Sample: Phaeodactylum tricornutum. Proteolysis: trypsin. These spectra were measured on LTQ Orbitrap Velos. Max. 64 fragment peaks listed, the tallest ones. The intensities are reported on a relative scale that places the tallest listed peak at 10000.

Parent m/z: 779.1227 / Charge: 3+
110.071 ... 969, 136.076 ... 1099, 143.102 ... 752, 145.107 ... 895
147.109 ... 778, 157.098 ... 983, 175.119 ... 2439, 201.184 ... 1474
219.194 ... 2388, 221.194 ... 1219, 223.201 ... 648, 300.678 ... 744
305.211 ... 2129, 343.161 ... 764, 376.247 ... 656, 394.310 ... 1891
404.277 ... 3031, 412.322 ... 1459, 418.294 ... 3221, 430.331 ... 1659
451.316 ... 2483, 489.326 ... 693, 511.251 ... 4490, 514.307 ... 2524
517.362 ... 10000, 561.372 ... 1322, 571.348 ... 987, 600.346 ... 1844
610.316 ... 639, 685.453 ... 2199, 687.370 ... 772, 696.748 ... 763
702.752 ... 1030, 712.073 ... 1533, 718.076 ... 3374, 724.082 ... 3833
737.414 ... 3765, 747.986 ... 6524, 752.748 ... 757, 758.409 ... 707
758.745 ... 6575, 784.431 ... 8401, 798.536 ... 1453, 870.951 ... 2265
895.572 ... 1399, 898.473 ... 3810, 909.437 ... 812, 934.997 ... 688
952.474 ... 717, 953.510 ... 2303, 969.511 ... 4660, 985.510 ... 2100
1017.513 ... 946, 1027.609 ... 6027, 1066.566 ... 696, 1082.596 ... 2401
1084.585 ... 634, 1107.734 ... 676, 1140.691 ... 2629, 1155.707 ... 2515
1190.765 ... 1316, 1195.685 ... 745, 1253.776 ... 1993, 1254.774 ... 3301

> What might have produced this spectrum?
[iTRAQ8plex]-LVPALNDLLIANPSPAAVSR
Match probability: 99%

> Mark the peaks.
y1 = 175.12 | y6^2+ = 300.68 | whole tag = 305.21 | int. LND = 343.16 | b1 = 418.29 | int. PALND = 511.25 | b2 = 517.36 | y6 = 600.35 | b4 = 685.45 | y8 = 784.43 | b5 = 798.54 | y9 = 898.47 | y10 = 969.51 | b7 = 1027.61 | y11 = 1082.60 | b8 = 1140.69 | y12 = 1195.69 | b9 = 1253.78